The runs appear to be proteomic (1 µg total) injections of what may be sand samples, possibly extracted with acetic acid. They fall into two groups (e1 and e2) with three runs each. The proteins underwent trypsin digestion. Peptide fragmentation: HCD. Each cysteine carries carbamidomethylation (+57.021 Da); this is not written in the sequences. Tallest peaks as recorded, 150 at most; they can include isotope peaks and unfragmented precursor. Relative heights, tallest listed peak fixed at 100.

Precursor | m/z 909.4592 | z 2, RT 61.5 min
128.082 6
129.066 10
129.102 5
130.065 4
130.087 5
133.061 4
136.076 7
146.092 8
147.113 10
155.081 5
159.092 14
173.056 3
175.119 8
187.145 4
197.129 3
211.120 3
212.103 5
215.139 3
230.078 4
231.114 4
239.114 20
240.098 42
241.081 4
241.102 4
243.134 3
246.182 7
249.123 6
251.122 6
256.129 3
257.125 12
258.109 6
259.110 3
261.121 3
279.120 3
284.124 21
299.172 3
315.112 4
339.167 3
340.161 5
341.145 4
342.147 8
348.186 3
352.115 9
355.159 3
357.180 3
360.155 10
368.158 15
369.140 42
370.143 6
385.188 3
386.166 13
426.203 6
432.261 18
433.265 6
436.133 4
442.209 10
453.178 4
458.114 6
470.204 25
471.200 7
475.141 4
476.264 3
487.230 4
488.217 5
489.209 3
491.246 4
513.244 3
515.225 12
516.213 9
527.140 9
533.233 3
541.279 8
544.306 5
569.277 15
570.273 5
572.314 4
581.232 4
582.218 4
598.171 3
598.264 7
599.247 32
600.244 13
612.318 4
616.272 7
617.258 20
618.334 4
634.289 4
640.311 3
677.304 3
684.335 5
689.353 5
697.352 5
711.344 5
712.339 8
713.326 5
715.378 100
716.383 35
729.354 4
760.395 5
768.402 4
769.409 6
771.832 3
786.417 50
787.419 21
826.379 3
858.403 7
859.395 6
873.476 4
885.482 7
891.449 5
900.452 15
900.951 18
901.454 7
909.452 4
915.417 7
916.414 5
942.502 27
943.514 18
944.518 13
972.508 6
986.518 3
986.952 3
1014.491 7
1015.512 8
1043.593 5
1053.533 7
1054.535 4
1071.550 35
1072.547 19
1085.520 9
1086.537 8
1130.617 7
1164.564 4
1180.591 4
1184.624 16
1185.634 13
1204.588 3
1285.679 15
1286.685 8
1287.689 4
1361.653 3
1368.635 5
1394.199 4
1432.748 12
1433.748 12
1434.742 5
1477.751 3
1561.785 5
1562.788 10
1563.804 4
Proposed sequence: QQEFTIEGVAPGEWVK (prob. 99%)
Modified residues: none; Formula: C83H124N20O26; Theoretical neutral mass: 1816.8996 Da; Precursor mass error: +2.4 ppm; Intensity explained: 65%; Bond coverage: 13 of 15; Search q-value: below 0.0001; Observed mass: 1816.904 Da; Stretches of unproven order: G12-E13
Peak annotations:
129.102,y1-18
130.087,y1-17
147.113,y1
155.081,internal PG
159.092,imm. W
187.145,internal TI-28
197.129,internal TI-18
215.139,internal TI
231.114,internal FT-18
239.114,b2-18
240.098,b2-17
241.102,b2-17 isotope
243.134,internal IE
246.182,y2
249.123,internal FT
257.125,b2
258.109,internal QE
284.124,internal PGE
355.159,internal APGE
357.180,internal EGVA
368.158,b3-18
369.140,b3-17
370.143,b3-17 isotope
386.166,b3
432.261,y3
433.265,y3 isotope
470.204,internal PGEW
491.246,internal EFTI
515.225,b4-18
516.213,b4-17
533.233,b4
616.272,b5-18
617.258,b5-17
618.334,y5
634.289,b5
715.378,y6
716.383,y6 isotope
729.354,b6-18
768.402,y7-18
786.417,y7
787.419,y7 isotope
858.403,b7-18
859.395,b7-17
885.482,y8
900.452,prec-18^2+
900.951,prec-17^2+
901.454,prec-17^2+ isotope
909.452,prec^2+
915.417,b8-18
916.414,b8-18 isotope
942.502,y9
1014.491,b9-18
1053.533,y10-18
1054.535,y10-18 isotope
1071.550,y10
1072.547,y10 isotope
1085.520,b10-18
1184.624,y11
1185.634,y11 isotope
1285.679,y12
1286.685,y12 isotope
1287.689,y12 2nd isotope
1368.635,b13-18
1432.748,y13
1433.748,y13 isotope
1434.742,y13 2nd isotope
1561.785,y14
1562.788,y14 isotope
1563.804,y14 2nd isotope